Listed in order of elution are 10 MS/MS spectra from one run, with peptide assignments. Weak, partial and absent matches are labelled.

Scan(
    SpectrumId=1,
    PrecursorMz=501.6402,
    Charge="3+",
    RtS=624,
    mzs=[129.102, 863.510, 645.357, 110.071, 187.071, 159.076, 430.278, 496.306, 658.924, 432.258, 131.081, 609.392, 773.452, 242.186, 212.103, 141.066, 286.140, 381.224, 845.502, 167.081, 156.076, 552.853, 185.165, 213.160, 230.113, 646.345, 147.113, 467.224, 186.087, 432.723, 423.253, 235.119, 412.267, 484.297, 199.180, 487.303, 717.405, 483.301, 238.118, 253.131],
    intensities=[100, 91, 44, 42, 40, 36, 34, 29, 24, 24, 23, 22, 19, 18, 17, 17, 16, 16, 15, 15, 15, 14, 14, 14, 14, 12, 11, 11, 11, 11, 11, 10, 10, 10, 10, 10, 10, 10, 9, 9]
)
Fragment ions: 110.071 immonium H, 129.102 y1-H2O, 147.113 y1, 159.076 a2, 185.165 int. VI-CO, 187.071 b2, 213.160 int. VI, 235.119 int. PH, 242.186 int. IK, 286.140 b3, 381.224 y3, 423.253 y8-H2O++, 432.258 y8++, 487.303 y9-H2O++, 496.306 y9++, 552.853 y10++, 609.392 y11++, 658.924 y12++, 845.502 y8-H2O, 863.510 y8
Shortlist:
1) GQ[+0.9840]VIIKPGTVKPHK, 98%
Precursor error: +0.5 ppm; Neutral mass: 1501.899 Da; Residues whose order the peaks leave open: G1-Q2, P7-K11, P12-H13

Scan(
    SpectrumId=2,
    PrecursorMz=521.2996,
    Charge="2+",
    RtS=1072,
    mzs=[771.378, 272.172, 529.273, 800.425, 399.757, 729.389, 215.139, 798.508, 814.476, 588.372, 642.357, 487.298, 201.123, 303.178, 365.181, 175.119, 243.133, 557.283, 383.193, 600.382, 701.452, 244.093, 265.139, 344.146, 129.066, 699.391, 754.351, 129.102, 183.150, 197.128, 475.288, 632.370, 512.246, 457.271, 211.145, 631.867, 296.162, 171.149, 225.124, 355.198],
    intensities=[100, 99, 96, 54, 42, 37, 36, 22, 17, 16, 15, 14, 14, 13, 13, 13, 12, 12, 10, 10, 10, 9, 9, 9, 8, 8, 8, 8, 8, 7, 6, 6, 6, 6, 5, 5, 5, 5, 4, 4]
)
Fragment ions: 129.066 b2, 129.102 y1-H2O, 201.123 y2-NH3, 244.093 b3, 399.757 y7++, 457.271 y8++, 475.288 y4, 588.372 y5, 701.452 y6, 798.508 y7
Shortlist:
1) AGDPLLEKAK, 99%
Precursor error: -1.9 ppm; Neutral mass: 1040.585 Da; Residues whose order the peaks leave open: A1-G2, E7-K10

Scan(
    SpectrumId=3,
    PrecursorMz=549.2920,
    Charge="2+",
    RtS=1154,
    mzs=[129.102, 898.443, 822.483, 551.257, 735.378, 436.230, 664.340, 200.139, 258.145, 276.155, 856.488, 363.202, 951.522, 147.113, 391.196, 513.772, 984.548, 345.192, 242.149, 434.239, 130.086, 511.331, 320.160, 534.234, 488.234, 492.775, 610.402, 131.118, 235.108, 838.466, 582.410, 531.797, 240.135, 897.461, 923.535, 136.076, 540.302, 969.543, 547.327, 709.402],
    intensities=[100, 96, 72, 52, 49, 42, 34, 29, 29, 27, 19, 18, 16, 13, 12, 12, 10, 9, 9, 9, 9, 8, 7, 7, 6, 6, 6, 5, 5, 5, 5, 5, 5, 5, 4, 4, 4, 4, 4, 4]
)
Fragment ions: 136.076 immonium Y, 200.139 b2, 235.108 int. YA, 345.192 b3-H2O, 363.202 b3, 434.239 b4, 436.230 y4, 513.772 y9++, 534.234 y5-NH3, 547.327 b5, 551.257 y5, 664.340 y6, 735.378 y7, 898.443 y8
Shortlist:
1) AKYAIN[+0.9840]GFGR, 99%
Precursor error: +2.6 ppm; Neutral mass: 1096.569 Da; Residues whose order the peaks leave open: G7-R10

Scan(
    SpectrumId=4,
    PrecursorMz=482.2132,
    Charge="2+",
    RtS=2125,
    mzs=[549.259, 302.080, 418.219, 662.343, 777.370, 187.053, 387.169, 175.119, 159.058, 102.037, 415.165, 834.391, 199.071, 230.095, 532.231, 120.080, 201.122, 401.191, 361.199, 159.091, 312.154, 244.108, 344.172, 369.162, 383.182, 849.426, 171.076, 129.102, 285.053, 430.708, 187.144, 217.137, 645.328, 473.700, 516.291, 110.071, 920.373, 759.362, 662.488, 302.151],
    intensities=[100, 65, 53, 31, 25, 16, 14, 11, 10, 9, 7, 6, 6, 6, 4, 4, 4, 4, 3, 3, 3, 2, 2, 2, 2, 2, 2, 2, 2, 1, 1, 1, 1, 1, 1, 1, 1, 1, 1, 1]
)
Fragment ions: 102.037 a1, 159.058 a2, 159.091 immonium W, 175.119 y1, 187.053 b2, 244.108 int. GW, 302.080 b3, 302.151 int. IMG, 344.172 y2-NH3, 361.199 y2, 387.169 a4, 401.191 y3-NH3, 415.165 b4, 418.219 y3, 473.700 p-NH3++, 532.231 y4-NH3, 549.259 y4, 662.343 y5, 759.362 y6-H2O, 777.370 y6, 834.391 y7
Shortlist:
1) [+26.0157]-CGDIMGWR, 90%
Precursor error: +1.7 ppm; Neutral mass: 962.412 Da; Residues whose order the peaks leave open: none

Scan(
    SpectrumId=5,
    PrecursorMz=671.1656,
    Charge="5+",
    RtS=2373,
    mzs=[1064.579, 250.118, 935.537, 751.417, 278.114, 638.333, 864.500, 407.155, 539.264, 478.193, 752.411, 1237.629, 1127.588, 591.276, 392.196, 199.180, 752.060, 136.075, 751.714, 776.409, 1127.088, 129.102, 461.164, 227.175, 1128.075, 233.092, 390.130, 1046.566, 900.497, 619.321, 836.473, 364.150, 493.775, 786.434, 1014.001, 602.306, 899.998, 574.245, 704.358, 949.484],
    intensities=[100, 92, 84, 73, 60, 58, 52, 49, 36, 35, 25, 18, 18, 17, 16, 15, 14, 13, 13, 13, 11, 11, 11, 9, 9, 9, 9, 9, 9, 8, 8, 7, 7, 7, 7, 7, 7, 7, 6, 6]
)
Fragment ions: 199.180 a2, 227.175 b2, 493.775 y8++, 752.411 y19+++, 776.409 y6, 1127.088 b20++, 1127.588 b20++ M+1
Shortlist:
1) LLEQAALSC[+71.0371]PVKHSLHPDIEIPITWKWVG, 30%
Neutral mass: 3350.792 Da

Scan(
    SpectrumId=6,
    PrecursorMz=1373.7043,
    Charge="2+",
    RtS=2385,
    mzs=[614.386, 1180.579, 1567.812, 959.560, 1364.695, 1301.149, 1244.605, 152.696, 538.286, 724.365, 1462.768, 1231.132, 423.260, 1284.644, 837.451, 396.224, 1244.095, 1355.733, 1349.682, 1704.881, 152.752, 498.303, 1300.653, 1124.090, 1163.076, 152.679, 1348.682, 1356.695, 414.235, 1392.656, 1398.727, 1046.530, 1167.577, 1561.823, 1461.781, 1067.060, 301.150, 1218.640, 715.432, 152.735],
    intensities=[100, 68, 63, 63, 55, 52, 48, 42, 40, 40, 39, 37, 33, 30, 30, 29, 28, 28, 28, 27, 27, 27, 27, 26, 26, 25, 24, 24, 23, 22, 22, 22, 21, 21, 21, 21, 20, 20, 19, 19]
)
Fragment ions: 614.386 y5, 715.432 y6, 959.560 y8, 1284.644 b12, 1348.682 y11, 1349.682 y11 M+1, 1364.695 p-NH3++, 1461.781 y12
Shortlist:
1) VADVDDELAEKVLMEEPFTPKELK selected as M+1, 60%
Neutral mass: 2745.394 Da (M+1 peak)

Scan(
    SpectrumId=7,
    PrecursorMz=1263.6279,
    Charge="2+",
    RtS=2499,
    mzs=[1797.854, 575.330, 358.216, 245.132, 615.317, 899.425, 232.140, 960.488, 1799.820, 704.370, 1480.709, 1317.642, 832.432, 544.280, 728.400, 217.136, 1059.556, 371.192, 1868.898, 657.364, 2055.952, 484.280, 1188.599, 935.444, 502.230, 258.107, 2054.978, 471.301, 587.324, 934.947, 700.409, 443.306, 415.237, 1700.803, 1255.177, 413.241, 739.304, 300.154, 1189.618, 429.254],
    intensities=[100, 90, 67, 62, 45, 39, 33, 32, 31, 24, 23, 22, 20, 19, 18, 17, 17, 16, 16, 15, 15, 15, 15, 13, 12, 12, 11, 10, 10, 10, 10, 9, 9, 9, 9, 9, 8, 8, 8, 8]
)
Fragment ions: 217.136 a2, 232.140 y2, 245.132 b2, 258.107 int. QE, 300.154 int. IGE, 358.216 b3, 371.192 int. IGEA, 413.241 int. LIGE, 415.237 int. MLIG, 443.306 a4, 471.301 b4, 502.230 int. QEPF, 575.330 y5, 657.364 b6, 700.409 a7, 704.370 y6, 728.400 b7, 832.432 y7, 899.425 y15++, 934.947 y16++, 935.444 y16++ M+1, 960.488 y8, 1059.556 y9, 1188.599 y10, 1317.642 y11, 1480.709 y12, 1700.803 y14, 1797.854 y15
Shortlist:
1) LMLIGEAPGYYEEVQQEPFVGR selected as M+1, 99%
Neutral mass: 2525.241 Da (M+1 peak); Residues whose order the peaks leave open: L1-M2, G5-E6, G9-Y10, P18-V20, G21-R22

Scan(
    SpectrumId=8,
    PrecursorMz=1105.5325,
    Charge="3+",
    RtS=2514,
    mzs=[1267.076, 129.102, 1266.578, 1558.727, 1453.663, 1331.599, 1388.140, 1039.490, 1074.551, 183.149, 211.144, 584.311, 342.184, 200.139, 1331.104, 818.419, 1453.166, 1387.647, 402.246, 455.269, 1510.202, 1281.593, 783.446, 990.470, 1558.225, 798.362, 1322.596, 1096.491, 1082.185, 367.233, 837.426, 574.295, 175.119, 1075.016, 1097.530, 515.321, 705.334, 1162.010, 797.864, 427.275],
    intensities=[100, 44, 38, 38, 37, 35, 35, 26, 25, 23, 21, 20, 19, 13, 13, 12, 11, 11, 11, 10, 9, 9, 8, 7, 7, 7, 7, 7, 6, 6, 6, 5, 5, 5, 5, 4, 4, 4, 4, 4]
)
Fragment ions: 175.119 y1, 200.139 b2, 342.184 int. PIM, 402.246 y3, 455.269 int. PIML, 574.295 y5, 584.311 int. PIMLE, 705.334 y6, 783.446 b7, 797.864 y14++, 798.362 y14++ M+1, 818.419 y7, 990.470 y9, 1266.578 y23++, 1267.076 y23++ M+1, 1281.593 y11, 1322.596 y24-NH3++, 1331.104 y24++, 1331.599 y24++ M+1, 1387.647 y25++, 1388.140 y25++ M+1, 1453.166 y26++, 1453.663 y26++ M+1, 1558.225 y28++
Shortlist:
1) AKPIMLEPIMSVEASTPTDYQGDIMGDLNR and a sodium ion in place of a proton (+21.982 Da), position not fixed by the fragments, 40%
Neutral mass: 3313.576 Da

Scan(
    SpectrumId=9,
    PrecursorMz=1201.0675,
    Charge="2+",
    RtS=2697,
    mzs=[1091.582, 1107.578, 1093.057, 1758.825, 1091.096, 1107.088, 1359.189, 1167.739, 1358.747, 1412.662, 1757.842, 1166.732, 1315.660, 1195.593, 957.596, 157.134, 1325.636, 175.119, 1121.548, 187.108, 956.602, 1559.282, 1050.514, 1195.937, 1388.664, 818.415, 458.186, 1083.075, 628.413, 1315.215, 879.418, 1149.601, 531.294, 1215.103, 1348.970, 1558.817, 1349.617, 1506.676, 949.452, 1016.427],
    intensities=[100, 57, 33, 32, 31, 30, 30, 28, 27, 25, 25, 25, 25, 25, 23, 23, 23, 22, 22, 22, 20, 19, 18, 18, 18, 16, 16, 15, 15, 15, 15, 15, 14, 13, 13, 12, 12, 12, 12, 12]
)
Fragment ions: 175.119 y1, 187.108 b2, 531.294 y5, 818.415 y7, 879.418 y16++, 949.452 y8, 1050.514 y9, 1121.548 y10, 1325.636 y12, 1412.662 y13, 1757.842 y16
Shortlist:
1) SVVDAGDPTFSGFATMC[+71.0371]LGDIAR, 40%
Neutral mass: 2400.120 Da

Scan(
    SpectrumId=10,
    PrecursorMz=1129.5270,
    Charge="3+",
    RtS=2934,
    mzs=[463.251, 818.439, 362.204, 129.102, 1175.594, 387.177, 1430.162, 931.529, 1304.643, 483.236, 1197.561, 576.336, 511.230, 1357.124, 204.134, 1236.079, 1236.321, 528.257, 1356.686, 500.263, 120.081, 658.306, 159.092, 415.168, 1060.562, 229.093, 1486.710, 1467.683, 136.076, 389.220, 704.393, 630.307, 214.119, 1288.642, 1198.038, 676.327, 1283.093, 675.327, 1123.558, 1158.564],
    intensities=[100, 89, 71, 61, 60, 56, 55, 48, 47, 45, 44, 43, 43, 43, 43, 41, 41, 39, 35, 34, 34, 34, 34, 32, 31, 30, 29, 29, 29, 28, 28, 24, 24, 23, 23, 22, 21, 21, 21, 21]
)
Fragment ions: 120.081 immonium F, 129.102 y1-H2O, 136.076 immonium Y, 159.092 immonium W, 204.134 y2, 229.093 b3, 362.204 y4, 387.177 a4, 389.220 int. PYK, 415.168 b4, 463.251 y5, 500.263 a5, 511.230 b5-NH3, 528.257 b5, 576.336 y6, 658.306 b6-NH3, 675.327 b6, 676.327 int. PYKATD, 704.393 y7, 818.439 y8, 931.529 y9, 1060.562 y10, 1158.564 y11-NH3, 1175.594 y11, 1283.093 y23++, 1304.643 y12, 1430.162 y25++, 1467.683 y13, 1486.710 y26++
Shortlist:
1) GGNWLFFGN[+0.9840]PYKATDFCYEDELNQLTGTGK, 50%
2) GGNWLFFGNPYKATDFCYEDELNQLTGTGK selected as M+1, 40%
Neutral mass: 3385.559 Da

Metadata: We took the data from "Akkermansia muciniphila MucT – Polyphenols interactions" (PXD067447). The sample comes from Akkermansia muciniphila ATCC BAA-835. Conditions of this sample: strain: MucT (ATCC BAA-835); material: cells; medium: basal medium; treatment: vehicle control; time: 21 h. Peptides were generated by digestion with trypsin. Measured on Orbitrap Exploris 480 (HCD).